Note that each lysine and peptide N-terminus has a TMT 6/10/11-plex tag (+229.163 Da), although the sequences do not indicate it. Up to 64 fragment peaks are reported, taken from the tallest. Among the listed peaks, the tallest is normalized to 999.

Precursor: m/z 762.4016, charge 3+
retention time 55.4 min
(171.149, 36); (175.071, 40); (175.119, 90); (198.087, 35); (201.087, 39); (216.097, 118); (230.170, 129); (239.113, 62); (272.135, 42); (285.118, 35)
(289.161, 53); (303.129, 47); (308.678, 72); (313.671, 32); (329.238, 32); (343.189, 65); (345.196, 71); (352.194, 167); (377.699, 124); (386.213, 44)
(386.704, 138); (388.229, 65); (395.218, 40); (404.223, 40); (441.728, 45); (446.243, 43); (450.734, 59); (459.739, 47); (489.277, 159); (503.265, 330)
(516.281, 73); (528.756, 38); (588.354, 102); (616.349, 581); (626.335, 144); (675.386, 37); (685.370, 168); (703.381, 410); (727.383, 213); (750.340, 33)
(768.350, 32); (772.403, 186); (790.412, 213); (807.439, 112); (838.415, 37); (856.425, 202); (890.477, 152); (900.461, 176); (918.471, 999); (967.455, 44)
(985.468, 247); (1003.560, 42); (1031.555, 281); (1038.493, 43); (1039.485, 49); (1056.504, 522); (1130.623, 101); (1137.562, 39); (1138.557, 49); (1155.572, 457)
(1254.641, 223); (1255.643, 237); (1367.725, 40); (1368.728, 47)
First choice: DTGLSSQIVVAEETHTVNR
P(correct): 99%
Could also be: none close
PTMs: only the fixed ones; Formula: C93[13C]4H162N27[15N]O35; Theoretical neutral mass: 2284.1862 Da; Precursor error: -1.4 ppm; Matched intensity: 87%; Bond coverage: 18 of 18
Peaks accounted for: 918.471 [b7] | 616.349 [b4] | 1056.504 [y9] | 1155.572 [y10] | 703.381 [b5] | 503.265 [b3] | 1031.555 [b8] | 985.468 [y8] | 1255.643 [y11 isotope] | 1254.641 [y11] | 727.383 [y6] | 790.412 [b6] | 856.425 [y7] | 772.403 [b6-H2O] | 900.461 [b7-H2O] | 685.370 [b5-H2O] | 489.277 [y4] | 890.477 [a7] | 626.335 [y5] | 230.170 [cleaved tag] | 216.097 [int. SQ] | 588.354 [a4] | 1130.623 [b9] | 175.119 [y1] | 345.196 [b1] | 388.229 [y3] | 239.113 [int. TH] | 289.161 [y2] | 1138.557 [y10-H2O isotope] | 1039.485 [y9-NH3] | 303.129 [int. SSQ] | 1368.728 [y12 isotope] | 967.455 [y8-H2O] | 1038.493 [y9-H2O] | 446.243 [b2] | 272.135 [y2-NH3] | 1003.560 [a8] | 1367.725 [y12] | 175.071 [int. SS] | 1137.562 [y10-H2O] | 201.087 [int. AE] | 528.756 [y9++] | 838.415 [y7-H2O] | 675.386 [a5] | 285.118 [int. SSQ-H2O] | 198.087 [int. SQ-H2O] | 313.671 [y5++]

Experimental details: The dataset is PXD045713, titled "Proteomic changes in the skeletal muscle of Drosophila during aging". Derived from Drosophila melanogaster. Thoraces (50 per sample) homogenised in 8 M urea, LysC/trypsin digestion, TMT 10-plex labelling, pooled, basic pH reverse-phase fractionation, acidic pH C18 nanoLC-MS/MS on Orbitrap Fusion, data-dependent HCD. Conditions of this sample: run type: fraction series; strain: w1118; material: thorax (skeletal muscle), male; mixed conditions: age 1 week and 8 weeks; fraction: 4. The protease used was trypsin. The fragmentation method was HCD, and the measurements were made on Orbitrap Fusion.